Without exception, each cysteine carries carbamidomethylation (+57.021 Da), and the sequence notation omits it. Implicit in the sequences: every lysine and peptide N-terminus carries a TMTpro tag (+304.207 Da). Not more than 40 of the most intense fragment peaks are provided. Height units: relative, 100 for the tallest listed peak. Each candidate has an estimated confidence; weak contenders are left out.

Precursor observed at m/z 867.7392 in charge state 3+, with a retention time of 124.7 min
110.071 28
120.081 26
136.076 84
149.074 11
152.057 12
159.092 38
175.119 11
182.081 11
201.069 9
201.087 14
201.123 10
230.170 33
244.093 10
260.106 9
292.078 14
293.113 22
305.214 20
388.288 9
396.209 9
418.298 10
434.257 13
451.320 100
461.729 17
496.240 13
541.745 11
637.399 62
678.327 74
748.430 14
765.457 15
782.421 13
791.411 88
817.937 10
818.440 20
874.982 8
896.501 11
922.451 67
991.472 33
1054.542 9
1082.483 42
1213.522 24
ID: EEDIMCMYEAEMQWK (99%)
Mods: only the fixed ones
Calculated mass: 2600.1916 Da
Precursor error: +1.6 ppm
Backbone bonds with an ion: 10 of 14
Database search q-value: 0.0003
Taxon: Homo sapiens
Precursor neutral mass: 2600.196 Da
Assigned peaks:
451.32	y_1
637.40	y_2
765.46	y_3
896.50	y_4
434.26	b_1
678.33	b_3
791.41	b_4
922.45	b_5
1082.48	b_6
1213.52	b_7
748.43	y_3-NH3
201.09	EA internal
260.11	MQ internal
292.08	MC internal
293.11	YE internal
136.08	Imm-Y
159.09	Imm-W
305.21	intact tag

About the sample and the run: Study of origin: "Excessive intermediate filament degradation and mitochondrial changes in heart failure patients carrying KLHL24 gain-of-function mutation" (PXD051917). This one is from Homo sapiens. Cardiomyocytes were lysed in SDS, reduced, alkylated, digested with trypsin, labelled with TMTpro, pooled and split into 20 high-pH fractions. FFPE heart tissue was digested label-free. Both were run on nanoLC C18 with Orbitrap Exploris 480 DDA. Peptides were produced with trypsin as the protease. Tandem mass spectra were obtained on Orbitrap Exploris 480 by means of HCD fragmentation.